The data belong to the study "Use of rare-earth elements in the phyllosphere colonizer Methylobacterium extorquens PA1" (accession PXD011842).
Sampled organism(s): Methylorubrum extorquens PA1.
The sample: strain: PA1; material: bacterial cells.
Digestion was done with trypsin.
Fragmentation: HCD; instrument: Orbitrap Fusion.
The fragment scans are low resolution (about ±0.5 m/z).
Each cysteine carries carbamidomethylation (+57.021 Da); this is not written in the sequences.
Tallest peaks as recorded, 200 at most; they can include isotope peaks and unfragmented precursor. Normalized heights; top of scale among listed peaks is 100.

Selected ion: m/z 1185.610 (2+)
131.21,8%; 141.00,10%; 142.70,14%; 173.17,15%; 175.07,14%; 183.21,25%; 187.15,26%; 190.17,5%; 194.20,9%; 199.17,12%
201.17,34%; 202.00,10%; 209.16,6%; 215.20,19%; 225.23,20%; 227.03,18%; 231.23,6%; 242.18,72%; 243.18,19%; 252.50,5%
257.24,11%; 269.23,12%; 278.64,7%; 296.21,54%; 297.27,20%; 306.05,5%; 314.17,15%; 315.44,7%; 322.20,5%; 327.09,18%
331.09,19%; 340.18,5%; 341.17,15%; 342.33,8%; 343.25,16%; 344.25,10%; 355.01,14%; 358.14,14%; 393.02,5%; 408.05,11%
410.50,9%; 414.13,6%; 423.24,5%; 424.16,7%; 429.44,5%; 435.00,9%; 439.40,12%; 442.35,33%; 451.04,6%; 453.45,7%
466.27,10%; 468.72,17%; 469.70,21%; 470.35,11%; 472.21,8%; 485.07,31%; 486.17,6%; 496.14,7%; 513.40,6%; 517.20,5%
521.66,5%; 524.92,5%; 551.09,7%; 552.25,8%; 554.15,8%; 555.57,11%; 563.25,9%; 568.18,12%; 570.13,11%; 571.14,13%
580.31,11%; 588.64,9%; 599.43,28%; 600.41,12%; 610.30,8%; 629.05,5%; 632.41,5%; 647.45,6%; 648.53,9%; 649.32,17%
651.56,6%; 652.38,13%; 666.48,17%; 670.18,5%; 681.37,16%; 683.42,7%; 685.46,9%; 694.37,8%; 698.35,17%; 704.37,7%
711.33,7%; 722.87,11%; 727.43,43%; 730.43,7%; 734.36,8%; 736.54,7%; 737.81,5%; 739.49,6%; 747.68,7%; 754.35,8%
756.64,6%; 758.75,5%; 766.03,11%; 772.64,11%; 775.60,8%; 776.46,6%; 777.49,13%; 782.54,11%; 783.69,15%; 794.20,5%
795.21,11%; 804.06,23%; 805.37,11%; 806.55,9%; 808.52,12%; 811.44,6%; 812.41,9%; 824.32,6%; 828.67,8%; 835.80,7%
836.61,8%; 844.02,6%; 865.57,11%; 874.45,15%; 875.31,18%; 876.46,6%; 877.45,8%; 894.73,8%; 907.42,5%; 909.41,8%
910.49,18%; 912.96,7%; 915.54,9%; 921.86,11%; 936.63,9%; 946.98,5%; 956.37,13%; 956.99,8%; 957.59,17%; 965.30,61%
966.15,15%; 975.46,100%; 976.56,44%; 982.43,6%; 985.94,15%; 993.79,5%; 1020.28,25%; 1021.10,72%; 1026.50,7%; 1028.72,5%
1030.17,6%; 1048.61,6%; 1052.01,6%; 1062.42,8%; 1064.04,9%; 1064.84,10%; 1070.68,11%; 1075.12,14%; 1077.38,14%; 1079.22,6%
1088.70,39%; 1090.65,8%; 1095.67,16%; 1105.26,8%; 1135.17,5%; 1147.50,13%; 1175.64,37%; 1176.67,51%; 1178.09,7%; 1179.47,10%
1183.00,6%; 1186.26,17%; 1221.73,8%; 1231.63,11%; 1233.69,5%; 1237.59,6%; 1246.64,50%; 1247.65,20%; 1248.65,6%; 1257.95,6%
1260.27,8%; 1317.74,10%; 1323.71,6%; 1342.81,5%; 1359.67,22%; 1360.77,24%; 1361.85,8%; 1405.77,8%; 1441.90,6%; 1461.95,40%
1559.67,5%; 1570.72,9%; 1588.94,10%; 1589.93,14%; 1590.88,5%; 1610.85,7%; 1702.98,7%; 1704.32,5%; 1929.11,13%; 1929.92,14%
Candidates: {"VTIQPENQTLASITFQNYFR": "99%"}
Monoisotopic mass: 2369.2016 Da
Explained intensity: 30%
Cleavages seen: 16 of 19
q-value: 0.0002
Measured neutral mass: 2369.205 Da
Order not fixed by the main ion series: V1-T2, P5-E6, N17-Y18
Marked peaks: 173.17 = a2; 175.07 = y1; 183.21 = b2-H2O; 201.17 = b2; 296.21 = b3-H2O; 314.17 = b3; 322.20 = y2; 442.35 = b4; 599.43 = y4; 600.41 = y4 M+1; 727.43 = y5; 782.54 = b7; 874.45 = y6; 910.49 = b8; 965.30 = y16(2+); 975.46 = y7; 976.56 = y7 M+1; 1088.70 = y8; 1175.64 = y9; 1176.67 = precursor-H2O(2+); 1246.64 = y10; 1247.65 = y10 M+1; 1342.81 = y11-NH3; 1359.67 = y11; 1588.94 = y13; 1702.98 = y14; 1929.11 = y16; 1929.92 = y16 M+1